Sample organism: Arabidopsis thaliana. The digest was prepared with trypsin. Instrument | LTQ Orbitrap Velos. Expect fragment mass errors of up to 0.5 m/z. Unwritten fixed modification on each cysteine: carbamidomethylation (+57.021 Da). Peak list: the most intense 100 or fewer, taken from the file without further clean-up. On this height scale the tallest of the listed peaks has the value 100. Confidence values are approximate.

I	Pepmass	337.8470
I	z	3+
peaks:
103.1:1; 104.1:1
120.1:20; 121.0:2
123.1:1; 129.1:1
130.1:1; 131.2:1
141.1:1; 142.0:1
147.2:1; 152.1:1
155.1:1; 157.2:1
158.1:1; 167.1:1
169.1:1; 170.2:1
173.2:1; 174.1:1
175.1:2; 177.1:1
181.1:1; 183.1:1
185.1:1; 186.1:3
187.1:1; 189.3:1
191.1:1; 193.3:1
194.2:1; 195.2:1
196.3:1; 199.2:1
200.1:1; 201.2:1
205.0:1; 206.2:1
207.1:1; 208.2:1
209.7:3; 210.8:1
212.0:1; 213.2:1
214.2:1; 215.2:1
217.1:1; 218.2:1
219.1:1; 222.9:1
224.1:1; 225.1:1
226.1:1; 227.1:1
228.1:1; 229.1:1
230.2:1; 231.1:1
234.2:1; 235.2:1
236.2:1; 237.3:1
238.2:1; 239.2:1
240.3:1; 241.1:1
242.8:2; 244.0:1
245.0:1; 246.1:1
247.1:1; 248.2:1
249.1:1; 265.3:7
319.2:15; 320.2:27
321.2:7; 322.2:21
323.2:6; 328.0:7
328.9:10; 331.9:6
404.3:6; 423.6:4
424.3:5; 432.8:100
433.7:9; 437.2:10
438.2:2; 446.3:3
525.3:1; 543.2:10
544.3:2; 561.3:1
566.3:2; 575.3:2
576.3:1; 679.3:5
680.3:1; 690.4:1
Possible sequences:
1) FGKIEDFR (0.99)
Modifications: none
Elemental formula: C47H70N12O13
Matched intensity: 51%
Measured neutral mass: 1010.519 Da
Annotated peaks: y1+ = 175.1, y2+ = 322.2, y3+ = 437.2, y5+ = 679.3, y6++ = 404.3, y7++ = 432.8, b4+ = 446.3, imm. F = 120.1, y3+ isotope = 438.2, y5+ isotope = 680.3